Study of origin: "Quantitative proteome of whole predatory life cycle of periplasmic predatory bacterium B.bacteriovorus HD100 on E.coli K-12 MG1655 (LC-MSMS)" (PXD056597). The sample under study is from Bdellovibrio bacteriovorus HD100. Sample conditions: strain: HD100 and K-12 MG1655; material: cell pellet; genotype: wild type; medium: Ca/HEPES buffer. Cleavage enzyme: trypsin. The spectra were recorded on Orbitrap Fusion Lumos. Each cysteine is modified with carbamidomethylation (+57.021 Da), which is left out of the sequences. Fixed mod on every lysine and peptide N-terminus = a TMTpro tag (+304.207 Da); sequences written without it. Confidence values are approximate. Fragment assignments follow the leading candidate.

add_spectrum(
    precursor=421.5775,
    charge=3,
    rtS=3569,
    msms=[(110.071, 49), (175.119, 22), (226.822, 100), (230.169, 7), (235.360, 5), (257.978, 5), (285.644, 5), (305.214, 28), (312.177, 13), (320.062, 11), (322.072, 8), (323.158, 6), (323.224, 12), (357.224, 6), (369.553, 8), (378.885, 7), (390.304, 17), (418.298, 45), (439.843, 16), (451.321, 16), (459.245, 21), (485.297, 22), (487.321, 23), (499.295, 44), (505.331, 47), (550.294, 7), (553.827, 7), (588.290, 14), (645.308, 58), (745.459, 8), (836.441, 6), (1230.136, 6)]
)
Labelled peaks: immonium H at 110.071 | y1+ at 175.119 | y4-H2O++ at 285.644 | whole tag at 305.214 | y2+ at 312.177 | y5++ at 323.158 | a1+ at 390.304 | b1+ at 418.298 | y3+ at 459.245 | b2-H2O+ at 487.321 | b2+ at 505.331 | y4+ at 588.290 | y5+ at 645.308
Top hit: ISLGEFHR (prob. 0.99)
Formula: C51[13C]7H92N14[15N]2O15
Bond coverage: 7 of 7
Protein match: DUF4423 domain-containing protein (Bd3720, Q6MH41)
Measured neutral mass: 1261.711 Da